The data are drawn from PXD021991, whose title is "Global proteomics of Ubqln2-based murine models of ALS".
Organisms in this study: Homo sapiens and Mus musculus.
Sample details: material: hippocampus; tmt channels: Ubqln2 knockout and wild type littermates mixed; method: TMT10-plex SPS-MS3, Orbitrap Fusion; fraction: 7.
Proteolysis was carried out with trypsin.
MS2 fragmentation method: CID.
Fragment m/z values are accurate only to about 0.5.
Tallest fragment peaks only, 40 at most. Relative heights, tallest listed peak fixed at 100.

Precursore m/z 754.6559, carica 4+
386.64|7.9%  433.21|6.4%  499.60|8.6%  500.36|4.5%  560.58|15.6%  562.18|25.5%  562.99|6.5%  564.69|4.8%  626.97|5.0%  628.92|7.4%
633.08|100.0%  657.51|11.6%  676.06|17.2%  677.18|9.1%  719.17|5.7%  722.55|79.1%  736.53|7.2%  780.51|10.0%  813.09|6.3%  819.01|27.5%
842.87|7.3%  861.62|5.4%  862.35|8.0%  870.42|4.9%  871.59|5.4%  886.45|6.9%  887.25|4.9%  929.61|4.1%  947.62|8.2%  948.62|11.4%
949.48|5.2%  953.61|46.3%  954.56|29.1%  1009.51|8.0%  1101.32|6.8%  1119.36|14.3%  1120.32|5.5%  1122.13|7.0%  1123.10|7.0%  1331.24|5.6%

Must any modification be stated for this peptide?
Yes, record a TMT 6/10/11-plex tag on the N-terminus, a TMT 6/10/11-plex tag on K3, a TMT 6/10/11-plex tag on K9 and a TMT 6/10/11-plex tag on K19.

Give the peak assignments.
433.21 -> y2; 562.18 -> y3; 862.35 -> y6; 1119.36 -> y8; 560.58 -> y8²⁺; 1009.51 -> y14²⁺; 386.64 -> b3²⁺; 499.60 -> b5²⁺; 628.92 -> b7²⁺; 842.87 -> b9²⁺; 948.62 -> b11²⁺; 633.08 -> b11³⁺; 676.06 -> b12³⁺; 780.51 -> b15³⁺; 819.01 -> b16³⁺; 1101.32 -> y8-H2O; 657.51 -> y10-H2O²⁺ or y10-NH3²⁺; 562.99 -> y3 13C; 1120.32 -> y8 13C

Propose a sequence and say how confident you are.
(tmt)-QGK(tmt)PEEEAK(tmt)PDEQGQDEGK(tmt)
Confidence in the match: firm, 99%

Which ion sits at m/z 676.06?
m/z 676.06: b12³⁺, the first 12 residues (QGKPEEEAKPDE), charge 3+.